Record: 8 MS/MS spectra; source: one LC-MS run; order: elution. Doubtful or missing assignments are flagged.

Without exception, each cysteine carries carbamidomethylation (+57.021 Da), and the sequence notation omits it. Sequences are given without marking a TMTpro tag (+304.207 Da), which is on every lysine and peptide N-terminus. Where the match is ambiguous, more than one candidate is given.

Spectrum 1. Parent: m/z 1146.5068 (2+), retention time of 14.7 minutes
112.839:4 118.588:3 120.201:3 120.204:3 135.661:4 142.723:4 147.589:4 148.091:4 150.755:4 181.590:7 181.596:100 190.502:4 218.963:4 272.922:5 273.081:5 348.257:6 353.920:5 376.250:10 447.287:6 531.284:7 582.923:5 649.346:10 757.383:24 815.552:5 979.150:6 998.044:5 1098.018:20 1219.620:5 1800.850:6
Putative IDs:
- AASDGQYENQS[Phospho]PEATSPR: 80%
- AASDGQY[Phospho]ENQSPEATSPR: 10%
Localization is not certain.
Protein match: Tensin-1 (Tns1, E9Q0S6); Residues: 1052-1069; Neutral mass: 2290.999 Da
Peak labels, taking the likeliest candidate:
112.839 4 ?
118.588 3 ?
120.201 3 ?
120.204 3 ?
135.661 4 ?
142.723 4 ?
147.589 4 ?
148.091 4 ?
150.755 4 ?
181.590 7 ?
181.596 100 ?
190.502 4 ?
218.963 4 ?
272.922 5 ?
273.081 5 ?
348.257 6 a1
353.920 5 ?
376.250 10 b1
447.287 6 b2
531.284 7 y5
582.923 5 ?
649.346 10 b4
757.383 24 y7
815.552 5 ?
979.150 6 ?
998.044 5 ?
1098.018 20 ?
1219.620 5 ?
1800.850 6 ?

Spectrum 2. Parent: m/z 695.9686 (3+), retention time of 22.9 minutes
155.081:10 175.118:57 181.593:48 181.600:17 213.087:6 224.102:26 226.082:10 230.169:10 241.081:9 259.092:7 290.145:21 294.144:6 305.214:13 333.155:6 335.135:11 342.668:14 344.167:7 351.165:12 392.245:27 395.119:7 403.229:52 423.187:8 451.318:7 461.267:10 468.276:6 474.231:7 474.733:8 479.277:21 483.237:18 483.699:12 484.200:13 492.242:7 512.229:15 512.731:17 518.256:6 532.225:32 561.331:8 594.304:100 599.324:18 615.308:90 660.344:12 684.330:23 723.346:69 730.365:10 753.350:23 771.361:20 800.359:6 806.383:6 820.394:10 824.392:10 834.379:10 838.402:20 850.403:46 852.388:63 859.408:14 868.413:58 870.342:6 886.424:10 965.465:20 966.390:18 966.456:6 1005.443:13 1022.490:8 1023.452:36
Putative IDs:
- SSDEENGPPSS[Phospho]PDLDR: 98%
Calculated monoisotopic mass: 2084.8860 Da; Protein match: Proline-rich AKT1 substrate 1 (Akt1s1, Q9D1F4); Residues: 203-218; Neutral mass: 2084.884 Da
Peak labels:
155.081 10 int GP
175.118 57 y1
181.593 48 ?
181.600 17 ?
213.087 6 int PD
224.102 26 ?
226.082 10 ?
230.169 10 ?
241.081 9 int EE-H2O
259.092 7 int EE
290.145 21 y2
294.144 6 ?
305.214 13 intact tag
333.155 6 ?
335.135 11 ?
342.668 14 y6-H3PO4²⁺
344.167 7 ?
351.165 12 ?
392.245 27 b1
395.119 7 ?
403.229 52 y3
423.187 8 ?
451.318 7 ?
461.267 10 b2-H2O
468.276 6 ?
474.231 7 ?
474.733 8 ?
479.277 21 b2
483.237 18 y9-H3PO4²⁺
483.699 12 y8²⁺
484.200 13 y8²⁺ isotope
492.242 7 ?
512.229 15 ?
512.731 17 ?
518.256 6 y4
532.225 32 y9²⁺
561.331 8 ?
594.304 100 b3
599.324 18 ?
615.308 90 y5
660.344 12 ?
684.330 23 y6-H3PO4
723.346 69 b4
730.365 10 ?
753.350 23 ?
771.361 20 y7-H3PO4
800.359 6 ?
806.383 6 ?
820.394 10 ?
824.392 10 a5
834.379 10 b5-H2O
838.402 20 ?
850.403 46 ?
852.388 63 b5
859.408 14 ?
868.413 58 y8-H3PO4
870.342 6 ?
886.424 10 ?
965.465 20 y9-H3PO4
966.390 18 y8
966.456 6 ?
1005.443 13 b7-H2O
1022.490 8 y10-H3PO4
1023.452 36 b7

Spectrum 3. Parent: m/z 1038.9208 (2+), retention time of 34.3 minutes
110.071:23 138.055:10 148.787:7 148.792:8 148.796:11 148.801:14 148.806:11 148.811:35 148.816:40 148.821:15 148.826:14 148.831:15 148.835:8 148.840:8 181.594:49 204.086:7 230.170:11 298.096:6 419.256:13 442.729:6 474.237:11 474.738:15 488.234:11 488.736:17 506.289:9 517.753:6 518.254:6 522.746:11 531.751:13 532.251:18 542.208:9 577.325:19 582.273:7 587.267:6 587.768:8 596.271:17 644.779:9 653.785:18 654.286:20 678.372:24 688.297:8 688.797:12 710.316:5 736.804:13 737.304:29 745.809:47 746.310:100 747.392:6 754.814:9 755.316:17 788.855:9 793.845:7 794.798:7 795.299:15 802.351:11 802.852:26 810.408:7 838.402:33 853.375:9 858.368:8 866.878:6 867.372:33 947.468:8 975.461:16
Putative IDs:
- NSATCHSEDS[Phospho]DLEID: 70%
- NSATCHS[Phospho]EDSDLEID: 30%
Localization is not certain.
Protein match: Phosducin-like protein (Pdcl, Q9DBX2); Residues: 287-301; Neutral mass: 2075.827 Da
Peak labels, taking the likeliest candidate:
110.071 23 Imm-H
138.055 10 ?
148.787 7 ?
148.792 8 ?
148.796 11 ?
148.801 14 ?
148.806 11 ?
148.811 35 ?
148.816 40 ?
148.821 15 ?
148.826 14 ?
148.831 15 ?
148.835 8 ?
148.840 8 ?
181.594 49 ?
204.086 7 ?
230.170 11 ?
298.096 6 ?
419.256 13 b1
442.729 6 ?
474.237 11 ?
474.738 15 ?
488.234 11 ?
488.736 17 ?
506.289 9 b2
517.753 6 ?
518.254 6 ?
522.746 11 b7-H2O²⁺
531.751 13 b7²⁺
532.251 18 ?
542.208 9 ?
577.325 19 b3
582.273 7 ?
587.267 6 b8-H2O²⁺
587.768 8 b8-H2O²⁺ isotope
596.271 17 b8²⁺
644.779 9 b9-H2O²⁺
653.785 18 b9²⁺
654.286 20 b9²⁺ isotope
678.372 24 b4
688.297 8 b10-H3PO4²⁺
688.797 12 b10-H3PO4²⁺ isotope
710.316 5 ?
736.804 13 ?
737.304 29 ?
745.809 47 b11-H3PO4²⁺
746.310 100 ?
747.392 6 ?
754.814 9 ?
755.316 17 ?
788.855 9 ?
793.845 7 ?
794.798 7 b11²⁺
795.299 15 ?
802.351 11 b12-H3PO4²⁺
802.852 26 ?
810.408 7 a5
838.402 33 b5
853.375 9 ?
858.368 8 ?
866.878 6 b13-H3PO4²⁺
867.372 33 ?
947.468 8 a6
975.461 16 b6

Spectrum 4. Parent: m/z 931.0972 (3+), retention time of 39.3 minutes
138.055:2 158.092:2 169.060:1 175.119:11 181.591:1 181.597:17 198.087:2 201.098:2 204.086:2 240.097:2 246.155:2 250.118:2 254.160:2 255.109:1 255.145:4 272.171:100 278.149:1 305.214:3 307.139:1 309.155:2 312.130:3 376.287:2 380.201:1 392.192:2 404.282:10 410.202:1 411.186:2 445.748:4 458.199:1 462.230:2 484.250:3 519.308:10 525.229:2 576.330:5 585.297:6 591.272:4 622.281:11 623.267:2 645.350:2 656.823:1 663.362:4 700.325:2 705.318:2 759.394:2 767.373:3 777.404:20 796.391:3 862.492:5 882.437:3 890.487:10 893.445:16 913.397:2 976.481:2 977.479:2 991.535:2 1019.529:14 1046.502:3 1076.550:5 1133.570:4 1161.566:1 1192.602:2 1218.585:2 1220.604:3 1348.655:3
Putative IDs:
- VDGSNLEGGSQQGPST[Phospho]PPNTPDPR: 85%
- VDGSNLEGGSQQGPS[Phospho]TPPNTPDPR: 10%
Localization is not certain.
Calculated monoisotopic mass: 2790.2782 Da; Protein match: Myozenin-2 (Myoz2, Q9JJW5); Residues: 92-115; Neutral mass: 2790.270 Da
Peak labels, taking the likeliest candidate:
138.055 2 ?
158.092 2 y1-NH3
169.060 1 ?
175.119 11 y1
181.591 1 ?
181.597 17 ?
198.087 2 ?
201.098 2 ?
204.086 2 ?
240.097 2 ?
246.155 2 ?
250.118 2 ?
254.160 2 y2-H2O
255.109 1 ?
255.145 4 y2-NH3
272.171 100 y2
278.149 1 ?
305.214 3 intact tag
307.139 1 ?
309.155 2 int PPN
312.130 3 ?
376.287 2 a1
380.201 1 ?
392.192 2 ?
404.282 10 b1
410.202 1 int PPNT
411.186 2 int TPDP
445.748 4 ?
458.199 1 ?
462.230 2 ?
484.250 3 y4
519.308 10 b2
525.229 2 int PNTPD
576.330 5 b3
585.297 6 y5
591.272 4 ?
622.281 11 int PPNTPD
623.267 2 ?
645.350 2 b4-H2O
656.823 1 ?
663.362 4 b4
700.325 2 ?
705.318 2 ?
759.394 2 b5-H2O
767.373 3 ?
777.404 20 b5
796.391 3 y7
862.492 5 a6
882.437 3 ?
890.487 10 b6
893.445 16 y8
913.397 2 ?
976.481 2 y9-H3PO4
977.479 2 y9-H3PO4 isotope
991.535 2 a7
1019.529 14 b7
1046.502 3 ?
1076.550 5 b8
1133.570 4 b9
1161.566 1 ?
1192.602 2 a10
1218.585 2 ?
1220.604 3 b10
1348.655 3 b11

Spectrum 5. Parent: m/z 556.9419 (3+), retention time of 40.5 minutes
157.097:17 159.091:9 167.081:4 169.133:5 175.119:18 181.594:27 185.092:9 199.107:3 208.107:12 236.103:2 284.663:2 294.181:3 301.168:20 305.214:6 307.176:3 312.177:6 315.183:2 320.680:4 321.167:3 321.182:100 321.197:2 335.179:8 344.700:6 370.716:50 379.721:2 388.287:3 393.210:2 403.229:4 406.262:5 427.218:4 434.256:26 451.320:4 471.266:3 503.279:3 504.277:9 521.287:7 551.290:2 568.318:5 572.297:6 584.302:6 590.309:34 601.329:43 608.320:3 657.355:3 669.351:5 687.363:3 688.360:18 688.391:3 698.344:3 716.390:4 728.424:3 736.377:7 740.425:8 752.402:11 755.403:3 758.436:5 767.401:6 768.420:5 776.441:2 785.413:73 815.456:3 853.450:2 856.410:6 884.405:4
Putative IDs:
- ESS[Phospho]PVPSPTLDR: 98%
Calculated monoisotopic mass: 1667.8092 Da; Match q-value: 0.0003; Protein match: Spectrin beta chain, non-erythrocytic 1 (Sptbn1, Q62261); Residues: 2162-2173; Neutral mass: 1667.804 Da
Peak labels:
157.097 17 int PS-CO
159.091 9 ?
167.081 4 int PS-H2O
169.133 5 ?
175.119 18 y1
181.594 27 ?
185.092 9 int PS
199.107 3 int PT
208.107 12 ?
236.103 2 ?
284.663 2 ?
294.181 3 int PVP
301.168 20 y5²⁺
305.214 6 intact tag
307.176 3 ?
312.177 6 ?
315.183 2 ?
320.680 4 ?
321.167 3 ?
321.182 100 ?
321.197 2 ?
335.179 8 ?
344.700 6 ?
370.716 50 ?
379.721 2 ?
388.287 3 ?
393.210 2 y7²⁺
403.229 4 y3
406.262 5 a1
427.218 4 int PTLD
434.256 26 b1
451.320 4 ?
471.266 3 ?
503.279 3 b2-H2O
504.277 9 y4
521.287 7 b2
551.290 2 ?
568.318 5 ?
572.297 6 ?
584.302 6 y5-NH3
590.309 34 b3-H3PO4
601.329 43 y5
608.320 3 ?
657.355 3 ?
669.351 5 ?
687.363 3 b4-H3PO4
688.360 18 y6
688.391 3 ?
698.344 3 ?
716.390 4 ?
728.424 3 ?
736.377 7 ?
740.425 8 ?
752.402 11 ?
755.403 3 ?
758.436 5 ?
767.401 6 y7-H2O
768.420 5 ?
776.441 2 ?
785.413 73 y7
815.456 3 ?
853.450 2 ?
856.410 6 a5
884.405 4 b5

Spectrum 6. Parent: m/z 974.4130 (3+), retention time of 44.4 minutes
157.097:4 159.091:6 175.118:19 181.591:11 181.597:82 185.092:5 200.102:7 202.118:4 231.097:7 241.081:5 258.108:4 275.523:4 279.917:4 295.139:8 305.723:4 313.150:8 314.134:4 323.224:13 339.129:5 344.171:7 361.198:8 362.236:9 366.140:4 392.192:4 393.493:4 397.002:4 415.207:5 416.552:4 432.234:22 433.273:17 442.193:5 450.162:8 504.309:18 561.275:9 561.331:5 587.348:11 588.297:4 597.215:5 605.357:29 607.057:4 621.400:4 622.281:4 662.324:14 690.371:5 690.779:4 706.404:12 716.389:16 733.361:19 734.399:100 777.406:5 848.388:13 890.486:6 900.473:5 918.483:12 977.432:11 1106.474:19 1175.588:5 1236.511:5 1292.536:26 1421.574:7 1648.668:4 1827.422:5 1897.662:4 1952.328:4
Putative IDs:
- GAATEPSQEGS[Phospho]TEGEEEDATEAWR: 65%
- GAATEPSQEGST[Phospho]EGEEEDATEAWR: 30%
Localization is not certain.
Protein match: Vacuolar fusion protein MON1 homolog A (Mon1a, Q6PDG8); Residues: 130-153; Neutral mass: 2920.217 Da
Peak labels, taking the likeliest candidate:
157.097 4 int PS-CO
159.091 6 Imm-W
175.118 19 y1
181.591 11 ?
181.597 82 ?
185.092 5 int PS
200.102 7 ?
202.118 4 ?
231.097 7 int TE
241.081 5 ?
258.108 4 int QE
275.523 4 ?
279.917 4 ?
295.139 8 int PSQ-H2O
305.723 4 ?
313.150 8 int PSQ
314.134 4 int EPS
323.224 13 ?
339.129 5 ?
344.171 7 y2-NH3
361.198 8 y2
362.236 9 b1
366.140 4 ?
392.192 4 ?
393.493 4 ?
397.002 4 ?
415.207 5 y3-NH3
416.552 4 ?
432.234 22 y3
433.273 17 b2
442.193 5 int EPSQ
450.162 8 ?
504.309 18 b3
561.275 9 y4
561.331 5 ?
587.348 11 b4-H2O
588.297 4 ?
597.215 5 ?
605.357 29 b4
607.057 4 ?
621.400 4 ?
622.281 4 ?
662.324 14 y5
690.371 5 ?
690.779 4 ?
706.404 12 a5
716.389 16 b5-H2O
733.361 19 y6
734.399 100 b5
777.406 5 ?
848.388 13 y7
890.486 6 a7
900.473 5 b7-H2O
918.483 12 b7
977.432 11 y8
1106.474 19 y9
1175.588 5 b9
1236.511 5 ?
1292.536 26 y11
1421.574 7 y12
1648.668 4 y15-H3PO4
1827.422 5 ?
1897.662 4 ?
1952.328 4 ?

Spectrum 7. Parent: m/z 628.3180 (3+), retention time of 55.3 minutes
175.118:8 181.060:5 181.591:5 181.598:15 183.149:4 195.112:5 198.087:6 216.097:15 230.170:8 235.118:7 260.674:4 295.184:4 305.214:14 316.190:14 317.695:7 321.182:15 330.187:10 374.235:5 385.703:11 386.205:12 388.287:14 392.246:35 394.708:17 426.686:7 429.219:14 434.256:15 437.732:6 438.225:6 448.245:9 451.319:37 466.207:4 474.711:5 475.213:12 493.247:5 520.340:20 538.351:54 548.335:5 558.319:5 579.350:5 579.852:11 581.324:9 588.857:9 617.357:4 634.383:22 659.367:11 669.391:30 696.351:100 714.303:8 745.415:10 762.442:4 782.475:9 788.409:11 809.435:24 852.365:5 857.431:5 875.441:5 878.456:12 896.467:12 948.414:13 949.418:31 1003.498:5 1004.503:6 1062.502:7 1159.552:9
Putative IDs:
- SPS[Phospho]TESQLMSK: 65%
- SPST[Phospho]ESQLMSK: 25%
- S[Phospho]PSTESQLMSK: 10%
Localization is not certain.
Protein match: Beta-adducin (Add2, Q9QYB8); Residues: 530-540; Neutral mass: 1881.932 Da
Peak labels, taking the likeliest candidate:
175.118 8 ?
181.060 5 ?
181.591 5 ?
181.598 15 ?
183.149 4 ?
195.112 5 ?
198.087 6 ?
216.097 15 ?
230.170 8 ?
235.118 7 ?
260.674 4 y2-H2O²⁺
295.184 4 ?
305.214 14 intact tag
316.190 14 ?
317.695 7 ?
321.182 15 ?
330.187 10 ?
374.235 5 ?
385.703 11 ?
386.205 12 ?
388.287 14 ?
392.246 35 b1
394.708 17 ?
426.686 7 ?
429.219 14 ?
434.256 15 ?
437.732 6 ?
438.225 6 ?
448.245 9 ?
451.319 37 y1
466.207 4 ?
474.711 5 ?
475.213 12 ?
493.247 5 ?
520.340 20 y2-H2O
538.351 54 y2
548.335 5 ?
558.319 5 b3-H3PO4
579.350 5 ?
579.852 11 ?
581.324 9 ?
588.857 9 ?
617.357 4 ?
634.383 22 ?
659.367 11 b4-H3PO4
669.391 30 y3
696.351 100 ?
714.303 8 ?
745.415 10 ?
762.442 4 ?
782.475 9 y4
788.409 11 b5-H3PO4
809.435 24 ?
852.365 5 ?
857.431 5 ?
875.441 5 b6-H3PO4
878.456 12 ?
896.467 12 ?
948.414 13 ?
949.418 31 ?
1003.498 5 b7-H3PO4
1004.503 6 b7-H3PO4 isotope
1062.502 7 ?
1159.552 9 ?

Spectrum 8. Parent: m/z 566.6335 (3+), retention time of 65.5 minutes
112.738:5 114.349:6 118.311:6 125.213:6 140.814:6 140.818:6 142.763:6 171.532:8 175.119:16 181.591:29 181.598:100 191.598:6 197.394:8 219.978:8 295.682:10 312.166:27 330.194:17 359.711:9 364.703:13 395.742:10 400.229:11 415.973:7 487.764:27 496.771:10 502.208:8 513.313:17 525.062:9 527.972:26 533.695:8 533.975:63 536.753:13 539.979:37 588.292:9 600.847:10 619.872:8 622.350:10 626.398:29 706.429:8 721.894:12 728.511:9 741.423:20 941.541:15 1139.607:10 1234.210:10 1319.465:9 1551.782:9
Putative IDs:
- RES[Phospho]SLDILAPGR: 99%
Calculated monoisotopic mass: 1696.8834 Da; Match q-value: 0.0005; Protein match: Pleckstrin homology domain-containing family G member 5 (Plekhg5, Q66T02); Residues: 257-268; Neutral mass: 1696.879 Da
Peak labels:
112.738 5 ?
114.349 6 ?
118.311 6 ?
125.213 6 ?
140.814 6 ?
140.818 6 ?
142.763 6 ?
171.532 8 ?
175.119 16 y1
181.591 29 ?
181.598 100 ?
191.598 6 ?
197.394 8 ?
219.978 8 ?
295.682 10 b2²⁺
312.166 27 y3-NH3
330.194 17 b3-H3PO4²⁺
359.711 9 ?
364.703 13 ?
395.742 10 ?
400.229 11 y4
415.973 7 ?
487.764 27 b6-H3PO4²⁺
496.771 10 ?
502.208 8 ?
513.313 17 y5
525.062 9 ?
527.972 26 ?
533.695 8 ?
533.975 63 prec-H3PO4³⁺
536.753 13 b6²⁺
539.979 37 ?
588.292 9 ?
600.847 10 b8-H3PO4²⁺
619.872 8 ?
622.350 10 ?
626.398 29 y6
706.429 8 ?
721.894 12 ?
728.511 9 ?
741.423 20 y7
941.541 15 y9
1139.607 10 y11-H3PO4
1234.210 10 ?
1319.465 9 ?
1551.782 9 ?

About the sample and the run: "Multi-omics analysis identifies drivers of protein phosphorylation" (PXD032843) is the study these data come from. The sample analysed here came from Mus musculus. Conditions of this sample: strain: Collaborative Cross strains (mixed in multiplex); material: heart; treatment: fasted 6 hours; extract: Fe-NTA phosphopeptide enrichment; multiplexed samples: male and female mice of 58 Collaborative Cross strains plus pooled reference. The enzyme used for digestion was trypsin. Precursor fragmentation: HCD.